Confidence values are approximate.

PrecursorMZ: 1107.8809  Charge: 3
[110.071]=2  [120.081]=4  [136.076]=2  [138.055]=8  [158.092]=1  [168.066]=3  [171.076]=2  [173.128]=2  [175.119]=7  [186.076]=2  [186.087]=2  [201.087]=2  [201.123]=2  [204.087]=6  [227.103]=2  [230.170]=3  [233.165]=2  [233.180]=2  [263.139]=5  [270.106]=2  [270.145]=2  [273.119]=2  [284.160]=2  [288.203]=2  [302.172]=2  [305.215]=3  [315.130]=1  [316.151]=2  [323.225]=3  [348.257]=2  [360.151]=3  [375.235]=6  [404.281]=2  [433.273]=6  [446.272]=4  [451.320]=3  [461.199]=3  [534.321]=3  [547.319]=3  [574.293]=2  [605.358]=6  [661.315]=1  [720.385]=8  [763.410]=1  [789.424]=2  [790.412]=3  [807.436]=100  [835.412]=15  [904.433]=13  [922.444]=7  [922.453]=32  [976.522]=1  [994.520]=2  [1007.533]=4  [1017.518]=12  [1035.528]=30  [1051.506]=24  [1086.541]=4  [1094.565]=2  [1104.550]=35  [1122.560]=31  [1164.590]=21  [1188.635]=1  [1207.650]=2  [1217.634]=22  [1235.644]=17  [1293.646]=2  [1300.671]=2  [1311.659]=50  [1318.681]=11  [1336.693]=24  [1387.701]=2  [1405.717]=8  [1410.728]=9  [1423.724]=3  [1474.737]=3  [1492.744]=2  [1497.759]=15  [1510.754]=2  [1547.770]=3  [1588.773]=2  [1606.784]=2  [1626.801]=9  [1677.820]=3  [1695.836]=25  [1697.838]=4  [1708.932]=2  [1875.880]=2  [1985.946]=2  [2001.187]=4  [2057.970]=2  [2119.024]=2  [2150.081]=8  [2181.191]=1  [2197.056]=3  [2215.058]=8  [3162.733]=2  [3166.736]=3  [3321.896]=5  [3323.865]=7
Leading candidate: (+304.21)-QTADDSLSLTSSNAESVFIEDPYTASLR (0.99)
Modifications: a TMTpro tag on the N-terminus; Mass error: -0.4 ppm; Intensity explained: 79%; Cleavages seen: 25 of 27; Precursor neutral mass: 3320.621 Da; Order not shown by the fragments: E20-D21, P22-Y23
Peak identities:
175.119	y1 +R
288.203	y2 +L
375.235	y3 +S
446.272	y4 +A
547.319	y5 +T
807.436	y7 +PY
1051.506	y9 +ED
1164.590	y10 +I
1311.659	y11 +F
1410.728	y12 +V
1497.759	y13 +S
1626.801	y14 +E
1697.838	y15 +A
1985.946	y18 +SSN
433.273	b1 +(+304.21)-Q
534.321	b2 +T
605.358	b3 +A
720.385	b4 +D
835.412	b5 +D
922.444	b6 +S
1035.528	b7 +L
1122.560	b8 +S
1235.644	b9 +L
1336.693	b10 +T
1423.724	b11 +S
1510.754	b12 +S
1695.836	b14 +NA
158.092	y1-NH3
789.424	y7-H2O
790.412	y7-NH3
1293.646	y11-H2O
904.433	b6-H2O
1017.518	b7-H2O
1104.550	b8-H2O
1217.634	b9-H2O
1318.681	b10-H2O
1405.717	b11-H2O
1492.744	b12-H2O
1606.784	b13-H2O
1677.820	b14-H2O
1007.533	a7
1094.565	a8
1207.650	a9
173.128	int(SL-CO)
186.087	int(NA)
201.087	int(AE)
201.123	int(SL)
273.119	int(SNA)
284.160	int(SLT-H2O)
302.172	int(SLT)
315.130	int(NAE)
316.151	int(DSL)
360.151	int(SSNA)
120.081	imm. F
136.076	imm. Y
305.215	cleaved tag

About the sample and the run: Sample organism: Rattus norvegicus. Conditions of this sample: material: hippocampus; time: aged (70 weeks old at start); tmt mix: ethanol gavage and water gavage rats; fraction: 13. enzyme=trypsin. The measurements were made on Q Exactive HF.